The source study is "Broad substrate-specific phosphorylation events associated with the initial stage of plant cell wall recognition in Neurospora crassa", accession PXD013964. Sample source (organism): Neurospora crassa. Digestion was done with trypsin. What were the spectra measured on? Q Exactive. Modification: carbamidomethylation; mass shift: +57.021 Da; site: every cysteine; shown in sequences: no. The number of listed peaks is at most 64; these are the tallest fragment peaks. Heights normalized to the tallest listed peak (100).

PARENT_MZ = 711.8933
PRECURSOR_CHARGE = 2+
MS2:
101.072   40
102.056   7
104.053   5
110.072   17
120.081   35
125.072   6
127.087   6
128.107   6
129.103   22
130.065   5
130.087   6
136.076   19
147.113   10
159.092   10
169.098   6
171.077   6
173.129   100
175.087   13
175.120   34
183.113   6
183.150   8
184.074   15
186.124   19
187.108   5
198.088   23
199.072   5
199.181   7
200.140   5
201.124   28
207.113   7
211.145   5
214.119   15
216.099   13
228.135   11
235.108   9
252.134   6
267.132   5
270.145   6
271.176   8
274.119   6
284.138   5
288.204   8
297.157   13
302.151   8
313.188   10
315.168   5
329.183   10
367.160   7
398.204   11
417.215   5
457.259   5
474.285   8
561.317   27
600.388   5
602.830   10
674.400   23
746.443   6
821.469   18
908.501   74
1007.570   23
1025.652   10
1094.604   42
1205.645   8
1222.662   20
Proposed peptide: TVQSVSFLSWLR (prob. 99%)
Modifications: none
Formula: C66H103N17O18
Cleavages seen: 10 of 11
Species: Neurospora crassa
Order not fixed by the main ion series: T1-V2
Assignments: Q immonium at 101.07, F immonium at 120.08, W immonium at 159.09, internal SV-H2O at 169.10, a2+ at 173.13, y1+ at 175.12, b2-H2O+ at 183.11, internal SV at 187.11, internal QS-H2O at 198.09, internal VQ-CO at 200.14, b2+ at 201.12, internal SF-CO at 207.11, internal QS at 216.10, internal VQ at 228.14, internal SF at 235.11, y2-NH3+ at 271.18, internal SW at 274.12, y2+ at 288.20, internal VQS-H2O at 297.16, internal VQS at 315.17, b3+ at 329.18, b4-H2O+ at 398.20, y3-NH3+ at 457.26, y3+ at 474.29, y4+ at 561.32, y10-H2O++ at 602.83, y5+ at 674.40, y6+ at 821.47, y7+ at 908.50, y8+ at 1007.57, y9+ at 1094.60, y10-NH3+ at 1205.65, y10+ at 1222.66